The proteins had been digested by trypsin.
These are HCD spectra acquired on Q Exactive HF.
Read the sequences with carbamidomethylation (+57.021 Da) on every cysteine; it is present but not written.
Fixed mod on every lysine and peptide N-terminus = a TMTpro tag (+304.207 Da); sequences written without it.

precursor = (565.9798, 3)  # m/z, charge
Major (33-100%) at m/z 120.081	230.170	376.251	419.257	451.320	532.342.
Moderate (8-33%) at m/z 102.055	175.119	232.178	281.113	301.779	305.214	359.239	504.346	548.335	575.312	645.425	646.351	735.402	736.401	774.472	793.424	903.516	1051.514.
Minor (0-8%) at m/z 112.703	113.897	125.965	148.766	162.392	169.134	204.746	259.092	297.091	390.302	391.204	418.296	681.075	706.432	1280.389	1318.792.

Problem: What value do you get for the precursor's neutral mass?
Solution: Mass (neutral) 1694.918 Da, computed as (m/z − 1.00728) × 3.

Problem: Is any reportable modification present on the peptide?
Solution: No, nothing to report.

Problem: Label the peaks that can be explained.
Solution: 120.08 [imm(F)] | 532.34 [b_2] | 419.26 [b_1] | 305.21 [whole tag] | 646.35 [y_6] | 102.06 [imm(E)] | 175.12 [y_1] | 793.42 [y_7] | 575.31 [y_5] | 359.24 [y_3] | 645.43 [b_3] | 903.52 [b_5] | 504.35 [a_2] | 1051.51 [y_9] | 774.47 [b_4] | 259.09 [int(EE)]

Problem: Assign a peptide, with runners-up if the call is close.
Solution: NIIEEFASEALR
Certainty: secure, 99%
Lower-ranked matches: nothing close

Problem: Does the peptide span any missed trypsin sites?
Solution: Missed cleavages: none.

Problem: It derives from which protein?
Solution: Calcium-transporting ATPase 1 (ACA1, Q37145), residues 614 to 625.

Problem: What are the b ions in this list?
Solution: b1, b2, b3, b4 and b5.

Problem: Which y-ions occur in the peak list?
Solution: y1, y3, y5, y6, y7 and y9.